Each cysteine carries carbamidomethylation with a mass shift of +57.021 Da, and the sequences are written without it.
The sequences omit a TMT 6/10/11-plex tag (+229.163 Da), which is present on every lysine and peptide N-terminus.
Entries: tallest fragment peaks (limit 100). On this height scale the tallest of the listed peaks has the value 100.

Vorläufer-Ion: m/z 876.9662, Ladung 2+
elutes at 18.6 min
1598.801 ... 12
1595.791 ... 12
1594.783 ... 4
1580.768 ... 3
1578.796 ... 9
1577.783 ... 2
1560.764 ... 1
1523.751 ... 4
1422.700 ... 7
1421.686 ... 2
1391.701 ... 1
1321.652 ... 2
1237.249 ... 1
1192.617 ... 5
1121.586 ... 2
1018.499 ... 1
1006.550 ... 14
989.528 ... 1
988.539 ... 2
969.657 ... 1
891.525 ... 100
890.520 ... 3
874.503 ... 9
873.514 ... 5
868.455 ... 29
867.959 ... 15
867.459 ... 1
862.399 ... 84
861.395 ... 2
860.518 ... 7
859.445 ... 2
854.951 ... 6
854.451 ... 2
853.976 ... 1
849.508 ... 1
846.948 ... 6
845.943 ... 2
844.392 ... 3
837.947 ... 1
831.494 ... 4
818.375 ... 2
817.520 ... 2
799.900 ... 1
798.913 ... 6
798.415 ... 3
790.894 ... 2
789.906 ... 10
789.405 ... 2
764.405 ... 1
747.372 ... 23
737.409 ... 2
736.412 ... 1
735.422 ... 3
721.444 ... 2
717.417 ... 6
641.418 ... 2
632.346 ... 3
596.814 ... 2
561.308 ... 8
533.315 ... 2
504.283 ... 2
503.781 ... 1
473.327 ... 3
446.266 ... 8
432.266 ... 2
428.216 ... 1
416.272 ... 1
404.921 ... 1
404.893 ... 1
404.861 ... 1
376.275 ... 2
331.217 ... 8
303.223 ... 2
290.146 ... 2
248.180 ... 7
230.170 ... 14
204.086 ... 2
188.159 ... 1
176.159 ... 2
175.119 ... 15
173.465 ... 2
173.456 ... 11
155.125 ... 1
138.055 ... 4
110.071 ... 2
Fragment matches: 175.119 y1 +R | 290.146 y2 +D | 891.525 y5 +PFK | 446.266 y5^2+ | 1006.550 y6 +D | 503.781 y6^2+ | 1121.586 y7 +D | 1192.617 y8 +A | 596.814 y8^2+ | 1321.652 y9 +E | 1422.700 y10 +T | 331.217 b1 +T | 432.266 b2 +T | 561.308 b3 +E | 632.346 b4 +A | 747.372 b5 +D | 862.399 b6 +D | 1578.796 b10 | 789.906 b10^2+ | 873.514 y5-H2O | 874.503 y5-NH3 | 988.539 y6-H2O | 989.528 y6-NH3 | 844.392 b6-H2O | 303.223 a1 | 533.315 a3 | 867.959 parent-H2O^2+ | 868.455 parent-NH3^2+ | 717.417 internal DPFK | 230.170 tag ion
Peptide: TTEADDPFKDR
Est. probability: 99%
PTMs: only the fixed ones
Chemical formula: C70[13C]8H123N17[15N]2O26
Theoretical neutral mass: 1751.9096 Da
Precursor mass error: +4.7 ppm
Intensity explained: 71%
Measured neutral mass: 1751.918 Da
Stretches of unproven order: P7-K9

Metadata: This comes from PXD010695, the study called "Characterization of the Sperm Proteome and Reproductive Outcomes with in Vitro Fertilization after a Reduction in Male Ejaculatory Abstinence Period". Sample origin: Homo sapiens. Sample details: material: sperm from semen; clinical group: normal. Protease: trypsin. The peptide ions were fragmented by HCD; the mass spectrometer was Orbitrap Fusion.